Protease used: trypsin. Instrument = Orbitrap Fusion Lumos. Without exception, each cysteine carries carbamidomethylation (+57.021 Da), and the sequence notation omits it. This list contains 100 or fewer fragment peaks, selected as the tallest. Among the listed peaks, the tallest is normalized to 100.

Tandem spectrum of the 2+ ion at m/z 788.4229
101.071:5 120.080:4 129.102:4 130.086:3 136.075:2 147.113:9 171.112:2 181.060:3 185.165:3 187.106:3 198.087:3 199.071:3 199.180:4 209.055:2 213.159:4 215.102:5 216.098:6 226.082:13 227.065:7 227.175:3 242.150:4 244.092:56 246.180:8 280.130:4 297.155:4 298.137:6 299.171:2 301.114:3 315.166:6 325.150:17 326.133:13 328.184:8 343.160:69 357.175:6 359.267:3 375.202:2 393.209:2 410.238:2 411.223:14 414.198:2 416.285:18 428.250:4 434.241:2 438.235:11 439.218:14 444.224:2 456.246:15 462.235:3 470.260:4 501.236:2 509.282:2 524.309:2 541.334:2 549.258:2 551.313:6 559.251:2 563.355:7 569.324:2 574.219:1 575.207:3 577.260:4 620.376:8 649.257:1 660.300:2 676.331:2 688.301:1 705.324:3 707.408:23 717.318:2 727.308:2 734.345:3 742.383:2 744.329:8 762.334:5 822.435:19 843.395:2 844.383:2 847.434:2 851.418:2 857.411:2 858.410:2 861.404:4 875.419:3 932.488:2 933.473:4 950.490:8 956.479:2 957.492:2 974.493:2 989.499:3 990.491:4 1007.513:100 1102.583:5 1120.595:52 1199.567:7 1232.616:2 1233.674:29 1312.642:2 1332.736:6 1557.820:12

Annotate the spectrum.
147.11 → y(1)
246.18 → y(2)
359.27 → y(3)
416.29 → y(4)
563.36 → y(5)
620.38 → y(6)
707.41 → y(7)
822.44 → y(8)
950.49 → y(9)
1007.51 → y(10)
1120.60 → y(11)
1233.67 → y(12)
1332.74 → y(13)
244.09 → b(2)
343.16 → b(3)
456.25 → b(4)
569.32 → b(5)
129.10 → y(1)-H2O
130.09 → y(1)-NH3
932.49 → y(9)-H2O
933.47 → y(9)-NH3
989.50 → y(10)-H2O
990.49 → y(10)-NH3
1102.58 → y(11)-H2O
226.08 → b(2)-H2O
227.07 → b(2)-NH3
325.15 → b(3)-H2O
326.13 → b(3)-NH3
438.24 → b(4)-H2O
439.22 → b(4)-NH3
551.31 → b(5)-H2O
851.42 → b(8)-H2O
1199.57 → b(12)-H2O
1312.64 → b(13)-H2O
101.07 → a(1)
216.10 → a(2)
315.17 → a(3)
428.25 → a(4)
541.33 → a(5)
171.11 → internal LG
185.17 → internal VL-CO
187.11 → internal DV-CO
199.18 → internal LL-CO
213.16 → internal VL
215.10 → internal DV
227.18 → internal LL
299.17 → internal LGQ
301.11 → internal GQD
328.18 → internal DVL
375.20 → internal GFGL
414.20 → internal LGQD
120.08 → immonium F

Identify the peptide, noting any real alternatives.
1) QDVLLGQDSGFGLVK: 99%

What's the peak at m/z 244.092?
The peak at m/z 244.092 is assigned to b(2), which represents the first 2 residues (QD), charge 1+.

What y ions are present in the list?
y1, y2, y3, y4, y5, y6, y7, y8, y9, y10, y11, y12 and y13.